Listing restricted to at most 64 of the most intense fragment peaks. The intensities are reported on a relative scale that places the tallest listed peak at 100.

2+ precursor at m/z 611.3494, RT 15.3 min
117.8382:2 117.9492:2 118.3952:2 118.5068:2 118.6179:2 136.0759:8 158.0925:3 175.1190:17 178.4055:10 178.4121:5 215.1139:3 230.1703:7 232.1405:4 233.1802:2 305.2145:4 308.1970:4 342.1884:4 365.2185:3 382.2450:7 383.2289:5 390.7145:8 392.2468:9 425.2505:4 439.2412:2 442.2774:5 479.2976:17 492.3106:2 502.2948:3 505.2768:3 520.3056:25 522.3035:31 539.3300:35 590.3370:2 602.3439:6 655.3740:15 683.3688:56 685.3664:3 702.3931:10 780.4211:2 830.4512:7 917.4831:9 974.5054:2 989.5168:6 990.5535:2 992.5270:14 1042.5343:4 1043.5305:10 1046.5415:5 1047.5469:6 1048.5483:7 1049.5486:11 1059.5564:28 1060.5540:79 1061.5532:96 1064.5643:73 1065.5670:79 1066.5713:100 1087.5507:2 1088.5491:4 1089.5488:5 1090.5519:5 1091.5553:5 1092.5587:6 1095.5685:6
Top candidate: (tmtpro)-SQYPPLGR (0.99)
Elemental formula: C49[13C]7H89N13[15N]2O15
Calculated mass: 1220.6838 Da
Share of listed intensity explained: 29%
Bonds covered: 6 of 7
From protein: Elongation factor 1-alpha 2 (EEF1A2, Q05639)
Location: 416-423
Taxon: Homo sapiens
Neutral mass: 1220.684 Da
Residues the ladder does not order: P5-L6
Annotation: b3+ at 683.37, y5+ at 539.33, y5-NH3+ at 522.30, b2+ at 520.31, y1+ at 175.12, a3+ at 655.37, y6+ at 702.39, b1+ at 392.25, imm Y at 136.08, y7+ at 830.45, precursor-H2O++ at 602.34, y4+ at 442.28, y2+ at 232.14, int(PPL) at 308.20, y4-NH3+ at 425.25, whole tag at 305.21, int(PPLG) at 365.22, y1-NH3+ at 158.09, b2-H2O+ at 502.29, y6-NH3+ at 685.37, y2-NH3+ at 215.11, b4+ at 780.42, b6+ at 990.55, a2+ at 492.31

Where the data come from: Sample organism: Homo sapiens. Conditions of this sample: strain: HCT116; material: cell lysate; extract: soluble fraction after 48-58 °C heat gradient; multiplexed treatments: water control, O-acetyl-ADP-ribose, ADP-ribose, nicotinamide, NAD, AMP (1 mM each). The enzyme used for digestion was trypsin. Fragmentation was carried out by HCD, with Orbitrap Fusion Lumos as the instrument.